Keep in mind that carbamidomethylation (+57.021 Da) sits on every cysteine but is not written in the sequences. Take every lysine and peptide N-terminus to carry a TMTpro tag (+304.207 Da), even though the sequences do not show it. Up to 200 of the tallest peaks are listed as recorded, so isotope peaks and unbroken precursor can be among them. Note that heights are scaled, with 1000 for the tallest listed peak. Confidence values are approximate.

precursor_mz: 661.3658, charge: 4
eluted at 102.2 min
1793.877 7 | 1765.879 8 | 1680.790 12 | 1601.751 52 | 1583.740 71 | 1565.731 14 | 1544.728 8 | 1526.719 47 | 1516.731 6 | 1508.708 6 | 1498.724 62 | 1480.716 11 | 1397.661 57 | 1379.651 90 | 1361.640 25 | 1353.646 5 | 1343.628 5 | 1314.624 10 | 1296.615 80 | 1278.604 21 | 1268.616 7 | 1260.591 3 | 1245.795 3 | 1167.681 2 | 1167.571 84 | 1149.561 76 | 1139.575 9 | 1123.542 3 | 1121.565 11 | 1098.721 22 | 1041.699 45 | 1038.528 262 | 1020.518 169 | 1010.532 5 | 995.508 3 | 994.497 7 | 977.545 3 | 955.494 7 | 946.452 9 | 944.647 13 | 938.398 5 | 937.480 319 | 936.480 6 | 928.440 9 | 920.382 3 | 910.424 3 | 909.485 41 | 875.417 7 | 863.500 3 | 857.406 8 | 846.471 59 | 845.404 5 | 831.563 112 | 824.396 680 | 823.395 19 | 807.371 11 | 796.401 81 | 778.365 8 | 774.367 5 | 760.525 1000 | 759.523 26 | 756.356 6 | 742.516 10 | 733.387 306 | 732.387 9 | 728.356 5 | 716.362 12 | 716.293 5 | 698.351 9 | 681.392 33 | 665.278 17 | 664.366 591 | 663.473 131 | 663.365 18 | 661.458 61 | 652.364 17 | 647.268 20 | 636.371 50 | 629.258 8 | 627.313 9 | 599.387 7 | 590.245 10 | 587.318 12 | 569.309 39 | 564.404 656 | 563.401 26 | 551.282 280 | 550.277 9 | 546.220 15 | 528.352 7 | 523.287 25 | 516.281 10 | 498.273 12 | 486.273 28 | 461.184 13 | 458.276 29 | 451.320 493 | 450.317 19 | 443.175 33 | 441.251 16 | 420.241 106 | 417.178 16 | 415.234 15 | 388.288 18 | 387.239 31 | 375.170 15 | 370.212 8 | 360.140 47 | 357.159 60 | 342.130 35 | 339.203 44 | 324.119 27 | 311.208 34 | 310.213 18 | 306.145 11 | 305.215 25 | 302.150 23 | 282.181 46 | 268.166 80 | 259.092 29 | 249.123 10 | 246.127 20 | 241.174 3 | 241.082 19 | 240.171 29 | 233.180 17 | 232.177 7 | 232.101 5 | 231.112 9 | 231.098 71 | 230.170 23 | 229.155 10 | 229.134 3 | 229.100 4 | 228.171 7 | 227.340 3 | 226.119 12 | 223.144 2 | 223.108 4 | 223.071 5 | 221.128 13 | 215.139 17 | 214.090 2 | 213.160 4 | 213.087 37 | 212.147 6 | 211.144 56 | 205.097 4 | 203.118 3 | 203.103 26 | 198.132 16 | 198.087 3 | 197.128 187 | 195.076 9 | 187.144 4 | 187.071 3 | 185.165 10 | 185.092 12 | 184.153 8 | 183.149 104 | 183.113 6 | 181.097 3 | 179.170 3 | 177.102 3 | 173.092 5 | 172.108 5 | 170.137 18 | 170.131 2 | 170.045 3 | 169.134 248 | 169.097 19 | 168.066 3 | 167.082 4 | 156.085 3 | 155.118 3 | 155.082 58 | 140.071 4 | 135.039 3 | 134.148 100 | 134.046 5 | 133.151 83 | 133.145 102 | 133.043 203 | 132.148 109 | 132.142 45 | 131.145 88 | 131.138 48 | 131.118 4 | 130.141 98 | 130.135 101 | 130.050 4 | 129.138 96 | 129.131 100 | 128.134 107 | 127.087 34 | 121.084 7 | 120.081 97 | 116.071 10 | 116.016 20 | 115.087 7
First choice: DMLCITEETFGPLAPVIK (99%)
Mods: only the fixed ones | Mass error: -0.6 ppm | Matched intensity: 84% | Bonds covered: 17 of 17 | Precursor neutral mass: 2641.434 Da | Order not fixed by the main ion series: none
Peaks accounted for:
y4: 760.53
b4: 824.40
y2: 564.40
b3: 664.37
y1: 451.32
b5: 937.48
b2: 551.28
b6: 1038.53
internal PV-CO: 169.13
imm. C(cam): 133.04
internal PV: 197.13
b6-H2O: 1020.52
y3: 663.47
y5: 831.56
reporter ion: 132.15
reporter ion: 128.13
b1: 420.24
internal PL-CO: 183.15
reporter ion: 133.15
reporter ion: 130.14
reporter ion: 134.15
reporter ion: 129.13
reporter ion: 130.14
imm. F: 120.08
reporter ion: 129.14
b9-H2O: 1379.65
reporter ion: 131.15
b7: 1167.57
reporter ion: 133.15
a4: 796.40
b8: 1296.62
internal GPL: 268.17
b7-H2O: 1149.56
b11-H2O: 1583.74
internal TE: 231.10
internal CIT-H2O: 357.16
internal GP: 155.08
b9: 1397.66
internal PL: 211.14
b11: 1601.75
a3: 636.37
reporter ion: 131.14
b10-H2O: 1526.72
internal TEE: 360.14
internal PLA: 282.18
reporter ion: 132.14
y7: 1041.70
internal GPLA: 339.20
a5: 909.49
internal TE-H2O: 213.09
internal TEE-H2O: 342.13
internal GP-CO: 127.09
internal EE: 259.09
internal TE-CO: 203.10
cleaved tag: 305.22
a2: 523.29
internal FGP: 302.15
y8: 1098.72
b8-H2O: 1278.60
internal EE-H2O: 241.08
internal AP: 169.10
internal PV-CO+i: 170.14
internal PVI: 310.21
internal IT: 215.14
internal PV+i: 198.13
internal FGPL: 415.23
internal CIT: 375.17
internal TF-CO: 221.13
y6: 944.65
b12-H2O: 1680.79
internal TFG: 306.15
internal TF: 249.12
y4-H2O: 742.52
internal VI-CO: 185.17
a7: 1139.58
internal TF-H2O: 231.11
b10: 1544.73
internal PL-CO+i: 184.15
b13-H2O: 1793.88
imm. F+i: 121.08
a8: 1268.62
a10: 1516.73
internal PL+i: 212.15
internal TE+i: 232.10
imm. C(cam)+i: 134.05
a6: 1010.53
internal IT-CO: 187.14
internal VI: 213.16
internal FG: 205.10
internal FG-CO: 177.10
y9: 1245.80
internal GP+i: 156.09
internal TE-H2O+i: 214.09

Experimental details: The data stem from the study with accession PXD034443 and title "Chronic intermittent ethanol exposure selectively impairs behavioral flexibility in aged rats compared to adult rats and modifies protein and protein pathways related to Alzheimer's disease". Organism(s): Rattus norvegicus. Experimental condition: material: hippocampus; time: aged (70 weeks old at start); tmt mix: ethanol gavage and water gavage rats; fraction: 8. Enzyme: trypsin. Note that the instrument was Q Exactive HF.